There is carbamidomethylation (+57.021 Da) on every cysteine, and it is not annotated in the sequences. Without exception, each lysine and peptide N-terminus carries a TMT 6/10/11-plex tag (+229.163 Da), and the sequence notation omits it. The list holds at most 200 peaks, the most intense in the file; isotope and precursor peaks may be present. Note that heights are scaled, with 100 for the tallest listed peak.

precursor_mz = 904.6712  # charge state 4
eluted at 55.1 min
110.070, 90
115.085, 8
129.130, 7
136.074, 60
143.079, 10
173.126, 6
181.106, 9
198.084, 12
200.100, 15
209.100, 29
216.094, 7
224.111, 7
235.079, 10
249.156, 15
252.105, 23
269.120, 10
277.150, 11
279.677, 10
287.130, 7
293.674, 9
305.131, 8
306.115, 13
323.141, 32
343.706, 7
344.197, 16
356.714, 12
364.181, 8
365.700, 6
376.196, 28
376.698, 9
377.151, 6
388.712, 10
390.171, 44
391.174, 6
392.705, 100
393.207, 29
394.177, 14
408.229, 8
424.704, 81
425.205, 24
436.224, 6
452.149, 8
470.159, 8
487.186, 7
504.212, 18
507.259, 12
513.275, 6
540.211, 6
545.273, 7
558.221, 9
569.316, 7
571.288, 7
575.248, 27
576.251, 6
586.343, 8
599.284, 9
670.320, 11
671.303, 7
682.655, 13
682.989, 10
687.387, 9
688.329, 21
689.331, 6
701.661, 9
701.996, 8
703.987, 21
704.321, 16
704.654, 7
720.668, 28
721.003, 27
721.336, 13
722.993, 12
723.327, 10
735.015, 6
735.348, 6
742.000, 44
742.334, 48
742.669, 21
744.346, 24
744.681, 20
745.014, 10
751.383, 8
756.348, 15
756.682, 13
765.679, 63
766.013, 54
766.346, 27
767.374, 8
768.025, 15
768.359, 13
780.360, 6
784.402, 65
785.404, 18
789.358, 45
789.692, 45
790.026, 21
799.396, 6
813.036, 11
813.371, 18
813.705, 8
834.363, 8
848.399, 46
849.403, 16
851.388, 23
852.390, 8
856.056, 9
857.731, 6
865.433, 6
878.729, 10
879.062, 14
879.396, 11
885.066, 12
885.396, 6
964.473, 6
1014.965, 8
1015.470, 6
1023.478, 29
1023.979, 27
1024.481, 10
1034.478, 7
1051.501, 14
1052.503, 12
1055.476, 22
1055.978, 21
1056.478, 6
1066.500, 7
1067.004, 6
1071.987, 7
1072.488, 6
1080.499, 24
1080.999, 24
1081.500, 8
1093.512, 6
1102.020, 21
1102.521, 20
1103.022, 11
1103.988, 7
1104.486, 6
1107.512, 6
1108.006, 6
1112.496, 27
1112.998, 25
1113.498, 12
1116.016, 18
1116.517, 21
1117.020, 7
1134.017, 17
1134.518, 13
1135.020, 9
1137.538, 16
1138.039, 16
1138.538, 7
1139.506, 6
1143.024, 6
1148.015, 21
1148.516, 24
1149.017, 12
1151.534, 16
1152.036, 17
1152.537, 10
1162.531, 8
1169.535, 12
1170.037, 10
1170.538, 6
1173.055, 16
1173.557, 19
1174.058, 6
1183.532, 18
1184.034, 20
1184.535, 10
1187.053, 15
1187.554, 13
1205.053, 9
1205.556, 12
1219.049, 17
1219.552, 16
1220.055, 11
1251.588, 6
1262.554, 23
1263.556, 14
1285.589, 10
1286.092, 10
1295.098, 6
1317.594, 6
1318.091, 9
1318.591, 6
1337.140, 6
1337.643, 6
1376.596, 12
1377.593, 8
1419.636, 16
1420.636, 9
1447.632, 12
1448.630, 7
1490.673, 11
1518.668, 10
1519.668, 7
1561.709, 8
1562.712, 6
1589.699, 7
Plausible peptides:
1. RAEM[Oxidation]N[Deamidated]GLAAQGRYEGSGDGGAAAQSLYIANHAY (prob. 99%)
Modifications: oxidation on M4 and deamidation on N5
Formula: C150[13C]4H236N45[15N]O53S
Precursor error: -12.6 ppm
Explained intensity: 55%
Bonds covered: 17 of 32
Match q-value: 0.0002
Source protein: Fructose-bisphosphate aldolase C (Aldoc, P05063)
Protein positions: 331-363
Measured neutral mass: 3614.656 Da
Residues whose order the peaks leave open: R1-E3, M4-N5, G6-A8, A9-R12, Y13-D18, H31-Y33
Assigned peaks: 110.070 imm(H), 115.085 AA-CO internal, 129.130 reporter, 136.074 imm(Y), 143.079 AA internal, 181.106 HA-CO internal, 198.084 QS-H2O internal, 200.100 AQ internal, 209.100 HA internal, 216.094 QS internal, 224.111 NH-CO internal, 249.156 LY-CO internal, 252.105 NH internal, 269.120 AQS-H2O internal, 277.150 LY internal, 287.130 AQS internal, 293.674 b3++, 323.141 ANH internal, 364.181 SLY internal, 390.171 y3, 391.174 y3 isotope, 394.177 ANHA internal, 424.704 b5++, 425.205 b5++ isotope, 436.224 IANH internal, 487.186 y4-NH3, 504.212 y4, 545.273 b8++, 558.221 y5-NH3, 569.316 b3-NH3, 575.248 y5, 576.251 y5 isotope, 586.343 b3, 671.303 y6-NH3, 688.329 y6, 689.331 y6 isotope, 703.987 b18+++, 704.321 b18+++ isotope, 704.654 b18+++ 2nd isotope, 722.993 b19+++, 723.327 b19+++ isotope, 742.000 b20+++, 742.334 b20+++ isotope, 742.669 b20+++ 2nd isotope, 751.383 b12++, 765.679 b21+++, 766.013 b21+++ isotope, 766.346 b21+++ 2nd isotope, 784.402 b5-CH4SO, 785.404 b5-CH4SO isotope, 789.358 b22+++, 789.692 b22+++ isotope, 790.026 b22+++ 2nd isotope, 813.036 b23+++, 813.371 b23+++ isotope, 813.705 b23+++ 2nd isotope, 834.363 y7-NH3, 848.399 b5, 849.403 b5 isotope, 851.388 y7, 852.390 y7 isotope, 964.473 y8, 1034.478 y9-NH3, 1051.501 y9, 1052.503 y9 isotope, 1055.476 b18++, 1055.978 b18++ isotope, 1056.478 b18++ 2nd isotope, 1103.988 b20-NH3++, 1104.486 b20-NH3++ isotope, 1112.496 b20++, 1112.998 b20++ isotope, 1113.498 b20++ 2nd isotope, 1139.506 b21-NH3++, 1148.015 b21++, 1148.516 b21++ isotope, 1149.017 b21++ 2nd isotope, 1162.531 y10-NH3, 1183.532 b22++, 1184.034 b22++ isotope, 1184.535 b22++ 2nd isotope, 1219.049 b23++, 1219.552 b23++ isotope, 1220.055 b23++ 2nd isotope, 1317.594 b25-H2O++, 1318.091 b25-H2O++ isotope, 1318.591 b25-H2O++ 2nd isotope

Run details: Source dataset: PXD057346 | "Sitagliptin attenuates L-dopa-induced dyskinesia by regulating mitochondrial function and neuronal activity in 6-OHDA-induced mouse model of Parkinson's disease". This one is from Mus musculus. Sample details: run type: fraction series; material: striatum; mixed conditions: vehicle + L-dopa and sitagliptin + L-dopa; fraction: fraction 07. The digest was prepared with trypsin. Instrument: Orbitrap Exploris 240; fragmentation: HCD.